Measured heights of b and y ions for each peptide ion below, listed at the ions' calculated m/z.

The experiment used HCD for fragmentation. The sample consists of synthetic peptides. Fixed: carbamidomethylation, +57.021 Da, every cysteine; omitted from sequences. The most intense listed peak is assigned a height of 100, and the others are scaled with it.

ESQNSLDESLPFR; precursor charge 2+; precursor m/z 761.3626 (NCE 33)
(175.119,18.0) (y1)
(217.082,2.0) (b2)
(322.187,6.0) (y2)
(345.140,3.0) (b3)
(419.240,100.0) (y3)
(459.183,2.0) (b4)
(532.324,15.0) (y4)
(546.215,3.0) (b5)
(619.356,29.0) (y5)
(748.399,32.0) (y6)
(863.426,54.0) (y7)
(976.510,28.0) (y8)
(1063.542,25.0) (y9)
(1177.585,22.0) (y10)
(1305.643,1.0) (y11)

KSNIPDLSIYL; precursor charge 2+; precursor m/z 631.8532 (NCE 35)
(132.102,28.3) (y1)
(295.165,100.0) (y2)
(330.177,4.3) (b3)
(428.232,4.3) (b8²⁺)
(443.261,37.0) (b4)
(655.341,15.2) (b6)
(723.392,2.2) (y6)
(768.425,15.2) (b7)
(820.445,8.7) (y7)
(855.457,47.8) (b8)
(933.529,2.2) (y8)
(968.541,54.3) (b9)
(1131.604,6.5) (b10)

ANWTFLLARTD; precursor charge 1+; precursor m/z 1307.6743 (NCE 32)
(372.167,40.8) (b3)
(462.231,28.6) (y4)
(473.214,58.2) (b4)
(575.315,27.5) (y5)
(620.283,52.1) (b5)
(733.367,64.3) (b6)
(835.467,36.7) (y7)
(846.451,35.7) (b7)
(917.488,33.7) (b8)
(1073.589,100.0) (b9)
(1122.594,26.5) (y9)
(1174.637,62.3) (b10)

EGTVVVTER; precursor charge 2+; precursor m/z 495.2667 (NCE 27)
(175.119,7.0) (y1)
(187.071,4.0) (b2)
(288.119,11.0) (b3)
(302.177,2.0) (y5²⁺)
(304.162,4.0) (y2)
(351.711,1.0) (y6²⁺)
(387.187,6.0) (b4)
(405.209,36.0) (y3)
(486.256,12.0) (b5)
(504.278,100.0) (y4)
(585.324,1.0) (b6)
(603.346,100.0) (y5)
(702.414,20.0) (y6)
(803.462,5.0) (y7)
(860.484,3.0) (y8)

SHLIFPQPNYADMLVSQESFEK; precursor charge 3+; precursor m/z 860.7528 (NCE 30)
(147.113,7.0) (y1)
(225.098,30.0) (b2)
(276.155,5.0) (y2)
(338.182,53.0) (b3)
(423.224,13.0) (y3)
(451.266,39.0) (b4)
(510.256,24.0) (y4)
(517.775,5.0) (b9²⁺)
(598.335,67.0) (b5)
(599.306,30.0) (b10²⁺)
(639.298,18.0) (y5)
(757.858,8.0) (b13²⁺)
(767.357,14.0) (y6)
(814.401,5.0) (b14²⁺)
(823.446,64.0) (b7)
(854.389,100.0) (y7)
(879.406,8.0) (y15²⁺)
(953.457,73.0) (y8)
(1034.542,15.0) (b9)
(1066.542,35.0) (y9)
(1197.605,17.0) (b10)
(1312.609,28.0) (y11)
(1383.669,22.0) (b12)
(1514.710,5.0) (b13)